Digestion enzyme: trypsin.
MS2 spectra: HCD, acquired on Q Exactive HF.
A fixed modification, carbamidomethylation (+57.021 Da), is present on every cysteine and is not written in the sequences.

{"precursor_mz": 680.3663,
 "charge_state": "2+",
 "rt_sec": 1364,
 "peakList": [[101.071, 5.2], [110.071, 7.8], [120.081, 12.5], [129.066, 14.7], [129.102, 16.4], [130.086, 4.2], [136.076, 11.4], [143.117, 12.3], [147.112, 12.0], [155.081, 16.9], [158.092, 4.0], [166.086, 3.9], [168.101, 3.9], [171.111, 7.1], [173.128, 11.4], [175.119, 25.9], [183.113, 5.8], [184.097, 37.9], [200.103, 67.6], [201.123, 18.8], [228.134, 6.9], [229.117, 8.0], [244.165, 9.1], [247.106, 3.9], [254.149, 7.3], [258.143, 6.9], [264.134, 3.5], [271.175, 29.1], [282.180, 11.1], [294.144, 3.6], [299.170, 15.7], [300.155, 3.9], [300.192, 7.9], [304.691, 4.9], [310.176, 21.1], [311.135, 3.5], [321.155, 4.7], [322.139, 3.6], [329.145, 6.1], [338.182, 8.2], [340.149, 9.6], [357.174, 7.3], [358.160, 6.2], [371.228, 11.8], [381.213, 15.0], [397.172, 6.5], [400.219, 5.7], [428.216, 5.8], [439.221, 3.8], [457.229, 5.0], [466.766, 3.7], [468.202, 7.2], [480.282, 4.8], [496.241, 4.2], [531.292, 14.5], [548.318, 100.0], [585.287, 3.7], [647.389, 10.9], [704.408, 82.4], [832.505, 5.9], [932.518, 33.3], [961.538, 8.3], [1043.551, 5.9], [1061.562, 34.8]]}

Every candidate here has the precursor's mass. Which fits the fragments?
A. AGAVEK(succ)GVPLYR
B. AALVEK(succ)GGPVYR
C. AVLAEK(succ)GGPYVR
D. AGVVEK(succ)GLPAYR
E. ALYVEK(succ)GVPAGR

Option A: AGAVEK(succ)GVPLYR.

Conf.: secure, 99%
Fragment annotation:
mz,ion
101.071,a2
129.066,b2
136.076,immonium Y
143.117,AV-CO internal
158.092,y1-NH3
171.111,AV internal
175.119,y1
200.103,b3
201.123,VE-CO internal
228.134,GAV internal
229.117,VE internal
254.149,GVP internal
271.175,a4
299.170,b4
300.155,AVE internal
321.155,y2-NH3
338.182,y2
340.149,EK(succ)-H2O internal
357.174,b7^2
358.160,EK(succ) internal
400.219,a5
428.216,b5
439.221,VEK(succ)-H2O internal
457.229,VEK(succ) internal
466.766,y7^2
548.318,y4
647.389,y5
704.408,y6
932.518,y7
1043.551,y8-H2O
1061.562,y8